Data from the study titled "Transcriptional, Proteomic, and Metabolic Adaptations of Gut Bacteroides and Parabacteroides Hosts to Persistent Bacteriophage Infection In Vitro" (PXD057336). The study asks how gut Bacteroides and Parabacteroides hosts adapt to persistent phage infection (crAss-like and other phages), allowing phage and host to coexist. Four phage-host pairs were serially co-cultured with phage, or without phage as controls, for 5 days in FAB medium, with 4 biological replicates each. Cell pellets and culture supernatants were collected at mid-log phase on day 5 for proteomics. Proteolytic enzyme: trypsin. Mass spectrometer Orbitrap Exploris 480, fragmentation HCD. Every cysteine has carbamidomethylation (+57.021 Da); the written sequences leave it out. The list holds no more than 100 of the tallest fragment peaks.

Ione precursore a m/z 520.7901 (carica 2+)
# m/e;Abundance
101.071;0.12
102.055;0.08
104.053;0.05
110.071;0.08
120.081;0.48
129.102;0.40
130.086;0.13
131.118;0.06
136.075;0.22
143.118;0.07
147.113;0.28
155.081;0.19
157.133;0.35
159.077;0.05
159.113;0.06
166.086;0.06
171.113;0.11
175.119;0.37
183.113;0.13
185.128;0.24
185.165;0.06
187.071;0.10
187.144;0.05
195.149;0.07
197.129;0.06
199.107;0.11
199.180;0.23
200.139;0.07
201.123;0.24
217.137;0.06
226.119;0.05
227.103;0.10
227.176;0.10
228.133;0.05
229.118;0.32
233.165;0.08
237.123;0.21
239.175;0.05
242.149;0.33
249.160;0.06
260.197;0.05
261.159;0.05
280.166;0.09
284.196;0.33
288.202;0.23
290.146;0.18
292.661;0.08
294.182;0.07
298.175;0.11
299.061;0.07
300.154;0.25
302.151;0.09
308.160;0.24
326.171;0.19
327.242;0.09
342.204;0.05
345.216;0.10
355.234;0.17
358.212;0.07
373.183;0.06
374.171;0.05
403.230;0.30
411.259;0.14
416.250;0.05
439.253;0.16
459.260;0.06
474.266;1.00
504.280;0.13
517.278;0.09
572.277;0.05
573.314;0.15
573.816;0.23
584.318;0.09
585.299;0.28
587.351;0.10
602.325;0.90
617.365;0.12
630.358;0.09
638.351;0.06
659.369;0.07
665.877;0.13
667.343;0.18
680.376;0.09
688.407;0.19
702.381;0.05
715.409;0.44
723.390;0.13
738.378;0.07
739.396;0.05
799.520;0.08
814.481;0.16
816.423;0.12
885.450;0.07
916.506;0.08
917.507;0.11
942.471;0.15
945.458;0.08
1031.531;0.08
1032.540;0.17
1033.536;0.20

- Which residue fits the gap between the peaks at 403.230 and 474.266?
  It works out to 71.036, which fits alanine (A) (residue mass 71.037).

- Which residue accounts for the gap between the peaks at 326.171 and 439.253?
  The difference is 113.082, which corresponds to leucine or isoleucine (L/I), residue mass 113.084.

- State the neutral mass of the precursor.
  The value is 1039.566 Da, the product of (m/z − 1.00728) and 2.

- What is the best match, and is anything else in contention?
  (pyro)-QTILQALDR, 99%

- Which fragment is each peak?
  175.12 is y1, 290.15 is y2, 403.23 is y3, 474.27 is y4, 602.33 is y5, 715.41 is y6, 358.21 is y6^2, 326.17 is b3, 439.25 is b4, 638.35 is b6, 584.32 is y5-18, 585.30 is y5-17, 292.66 is y5-18^2, 308.16 is b3-18, 298.18 is a3, 411.26 is a4, 300.15 is internal ALD, 355.23 is internal ILQ, 101.07 is imm. Q

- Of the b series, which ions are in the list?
  b3, b4 and b6.